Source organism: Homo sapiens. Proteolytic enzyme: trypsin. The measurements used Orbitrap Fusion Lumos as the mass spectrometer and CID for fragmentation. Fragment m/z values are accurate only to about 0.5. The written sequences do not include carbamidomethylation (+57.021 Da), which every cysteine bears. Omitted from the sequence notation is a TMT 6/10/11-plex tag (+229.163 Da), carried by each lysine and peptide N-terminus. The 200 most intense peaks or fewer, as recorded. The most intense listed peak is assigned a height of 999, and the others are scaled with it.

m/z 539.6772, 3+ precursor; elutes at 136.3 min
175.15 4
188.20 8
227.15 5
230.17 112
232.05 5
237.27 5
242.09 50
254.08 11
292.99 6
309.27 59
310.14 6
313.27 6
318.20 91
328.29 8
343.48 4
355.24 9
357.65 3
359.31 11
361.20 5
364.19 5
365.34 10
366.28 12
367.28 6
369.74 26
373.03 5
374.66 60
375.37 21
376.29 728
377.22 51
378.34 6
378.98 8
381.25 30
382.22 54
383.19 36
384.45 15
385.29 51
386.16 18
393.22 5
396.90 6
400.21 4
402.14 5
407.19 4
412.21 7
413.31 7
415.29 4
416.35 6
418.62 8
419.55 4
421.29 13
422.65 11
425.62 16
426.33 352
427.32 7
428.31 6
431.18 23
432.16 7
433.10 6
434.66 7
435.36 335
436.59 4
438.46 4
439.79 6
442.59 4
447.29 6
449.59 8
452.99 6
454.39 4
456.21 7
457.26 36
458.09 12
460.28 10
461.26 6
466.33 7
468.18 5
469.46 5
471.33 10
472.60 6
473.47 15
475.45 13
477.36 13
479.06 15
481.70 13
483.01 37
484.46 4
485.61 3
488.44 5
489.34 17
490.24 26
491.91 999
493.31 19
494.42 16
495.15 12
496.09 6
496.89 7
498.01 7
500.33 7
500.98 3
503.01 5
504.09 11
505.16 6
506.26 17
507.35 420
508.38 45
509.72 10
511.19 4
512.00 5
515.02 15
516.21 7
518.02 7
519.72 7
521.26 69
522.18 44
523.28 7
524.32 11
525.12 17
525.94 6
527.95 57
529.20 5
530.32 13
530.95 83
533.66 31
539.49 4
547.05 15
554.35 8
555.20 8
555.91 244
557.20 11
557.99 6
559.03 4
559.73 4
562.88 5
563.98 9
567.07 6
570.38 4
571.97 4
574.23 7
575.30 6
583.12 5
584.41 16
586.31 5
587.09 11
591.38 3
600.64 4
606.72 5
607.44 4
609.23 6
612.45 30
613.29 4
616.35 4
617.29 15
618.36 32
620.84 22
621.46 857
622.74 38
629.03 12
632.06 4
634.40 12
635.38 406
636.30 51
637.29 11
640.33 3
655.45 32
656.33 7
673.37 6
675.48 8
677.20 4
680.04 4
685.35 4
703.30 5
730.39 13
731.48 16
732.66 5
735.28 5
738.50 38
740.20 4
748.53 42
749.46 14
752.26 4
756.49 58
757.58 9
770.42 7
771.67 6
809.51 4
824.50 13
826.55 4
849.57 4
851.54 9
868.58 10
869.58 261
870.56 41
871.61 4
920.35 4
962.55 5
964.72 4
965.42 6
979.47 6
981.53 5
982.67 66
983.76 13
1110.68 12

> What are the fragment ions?
376.29 y(1); 507.35 y(2); 635.38 y(3); 318.20 y(3)++; 748.53 y(4); 655.45 b(4); 756.49 b(5); 869.58 b(6); 435.36 b(6)++; 982.67 b(7); 491.91 b(7)++; 555.91 b(8)++; 621.46 b(9)++; 490.24 y(2)-NH3; 618.36 y(3)-NH3; 738.50 b(5)-H2O; 369.74 b(5)-H2O++; 426.33 b(6)-H2O++; 483.01 b(7)-H2O++; 612.45 b(9)-H2O++; 377.22 y(1) M+1; 636.30 y(3) M+1; 656.33 b(4) M+1; 749.46 y(4) M+1; 757.58 b(5) M+1; 870.56 b(6) M+1; 983.76 b(7) M+1

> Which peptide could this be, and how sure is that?
LQIATLLQMK
Match confidence: firm